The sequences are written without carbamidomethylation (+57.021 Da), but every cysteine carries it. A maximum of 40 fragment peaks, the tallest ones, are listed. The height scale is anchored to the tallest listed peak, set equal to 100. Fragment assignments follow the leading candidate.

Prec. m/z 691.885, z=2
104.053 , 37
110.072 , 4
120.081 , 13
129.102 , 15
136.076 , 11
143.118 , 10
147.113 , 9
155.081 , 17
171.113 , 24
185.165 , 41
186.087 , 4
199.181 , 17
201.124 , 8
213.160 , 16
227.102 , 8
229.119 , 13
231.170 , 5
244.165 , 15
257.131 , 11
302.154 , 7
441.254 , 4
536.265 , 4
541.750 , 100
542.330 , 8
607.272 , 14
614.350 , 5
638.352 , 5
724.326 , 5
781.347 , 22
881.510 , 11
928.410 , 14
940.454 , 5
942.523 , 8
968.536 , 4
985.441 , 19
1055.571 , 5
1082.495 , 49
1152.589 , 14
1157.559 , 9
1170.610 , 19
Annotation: 147.113 [y1] | 244.165 [y2] | 614.350 [y6] | 881.510 [y9] | 441.254 [y9++] | 968.536 [y10] | 1055.571 [y11] | 229.119 [b2] | 129.102 [y1-H2O] | 201.124 [a2]
ID: IDVSSPAVGVVDPK
How sure: fairly high
Other contenders: none found
Modifications: none; Monoisotopic mass: 1381.7453 Da; Share of listed intensity explained: 15%; Protein match: Calsequestrin (NEMVEDRAFT_v1g219307, A7SY15); Position in protein: 309-322; Precursor neutral mass: 1381.755 Da

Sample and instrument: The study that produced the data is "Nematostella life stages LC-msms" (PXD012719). Sample: Nematostella vectensis. Protease for the digest: trypsin. Peptides were fragmented with HCD and the spectra were recorded on Q Exactive.